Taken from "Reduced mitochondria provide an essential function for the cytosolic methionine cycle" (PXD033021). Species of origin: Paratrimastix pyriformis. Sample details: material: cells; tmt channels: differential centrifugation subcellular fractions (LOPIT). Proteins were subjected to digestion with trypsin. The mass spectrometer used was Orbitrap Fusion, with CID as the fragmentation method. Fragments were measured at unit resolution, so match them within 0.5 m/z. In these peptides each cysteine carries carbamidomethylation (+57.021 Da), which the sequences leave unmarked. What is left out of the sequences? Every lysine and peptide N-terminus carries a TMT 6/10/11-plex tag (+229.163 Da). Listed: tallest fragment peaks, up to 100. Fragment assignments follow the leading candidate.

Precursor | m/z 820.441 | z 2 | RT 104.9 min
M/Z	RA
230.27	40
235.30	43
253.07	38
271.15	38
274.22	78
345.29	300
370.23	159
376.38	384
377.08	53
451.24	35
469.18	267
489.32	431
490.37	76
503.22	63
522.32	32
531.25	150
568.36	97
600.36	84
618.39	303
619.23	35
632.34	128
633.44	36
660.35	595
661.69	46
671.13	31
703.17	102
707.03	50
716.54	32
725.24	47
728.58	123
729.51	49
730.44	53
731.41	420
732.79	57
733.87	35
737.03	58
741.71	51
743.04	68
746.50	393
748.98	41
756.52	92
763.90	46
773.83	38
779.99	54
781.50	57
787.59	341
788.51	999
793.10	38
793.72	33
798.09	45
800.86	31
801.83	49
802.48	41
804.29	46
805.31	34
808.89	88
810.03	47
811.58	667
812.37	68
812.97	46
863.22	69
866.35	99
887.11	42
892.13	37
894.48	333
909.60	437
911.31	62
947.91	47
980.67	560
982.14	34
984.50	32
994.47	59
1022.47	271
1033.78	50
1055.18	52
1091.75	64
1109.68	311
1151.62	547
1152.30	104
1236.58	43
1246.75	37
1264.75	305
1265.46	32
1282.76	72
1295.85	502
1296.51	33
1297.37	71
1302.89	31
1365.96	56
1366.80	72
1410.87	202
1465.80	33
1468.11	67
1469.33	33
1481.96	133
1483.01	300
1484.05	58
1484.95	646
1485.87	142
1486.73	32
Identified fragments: y1 +K 376.38; y2 +L 489.32; y3 +E 618.39; y4 +Q 746.50; y5 +Y 909.60; y6 +A 980.67; y7 +E 1109.68; y8 +W 1295.85; b1 +D 345.29; b2 +W 531.25; b3 +E 660.35; b4 +A 731.41; b5 +Y 894.48; b6 +Q 1022.47; b7 +E 1151.62; b8 +L 1264.75; y4-H2O 728.58; y7-H2O 1091.75; b8-H2O 1246.75; a3 632.34; parent-H2O++ 811.58; y2 iso1 490.37; y3 iso1 619.23
Candidate: DWEAYQELK (0.99)
Chemical formula: C70[13C]8H116N14[15N]2O22
Monoisotopic mass: 1638.8659 Da
Order not fixed by the main ion series: none